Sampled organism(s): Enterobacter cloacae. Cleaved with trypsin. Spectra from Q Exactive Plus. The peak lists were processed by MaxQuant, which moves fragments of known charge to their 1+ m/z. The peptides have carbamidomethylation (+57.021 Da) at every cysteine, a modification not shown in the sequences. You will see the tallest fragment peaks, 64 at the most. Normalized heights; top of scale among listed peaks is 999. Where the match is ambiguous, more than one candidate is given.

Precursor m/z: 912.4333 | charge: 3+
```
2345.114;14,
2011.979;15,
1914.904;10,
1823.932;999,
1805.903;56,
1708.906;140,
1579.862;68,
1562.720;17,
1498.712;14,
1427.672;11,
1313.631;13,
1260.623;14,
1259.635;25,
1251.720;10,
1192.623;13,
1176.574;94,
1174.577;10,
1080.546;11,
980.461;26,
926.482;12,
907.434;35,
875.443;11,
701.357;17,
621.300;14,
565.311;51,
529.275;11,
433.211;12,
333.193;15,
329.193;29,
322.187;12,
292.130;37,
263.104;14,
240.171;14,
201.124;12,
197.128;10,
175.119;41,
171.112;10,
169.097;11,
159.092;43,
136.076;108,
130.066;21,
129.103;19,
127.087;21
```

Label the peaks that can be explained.
136.076: immonium Y; 159.092: immonium W; 175.119: y1; 292.130: b3; 329.193: y3; 433.211: internal VADF; 621.300: y5; 907.434: y15++; 980.461: y8; 1176.574: y10; 1313.631: y11; 1427.672: y12; 1498.712: y13; 2011.979: y17; 2345.114: y20

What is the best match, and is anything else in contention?
AGYVADFVVWEANHPVEMVYEPGR
Chance of being right: 0.99

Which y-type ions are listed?
y1, y3, y5, y8, y10, y11, y12, y13, y15, y17 and y20.

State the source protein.
Imidazolonepropionase (hutI, A0A7H8UMK6), residues 371 to 394.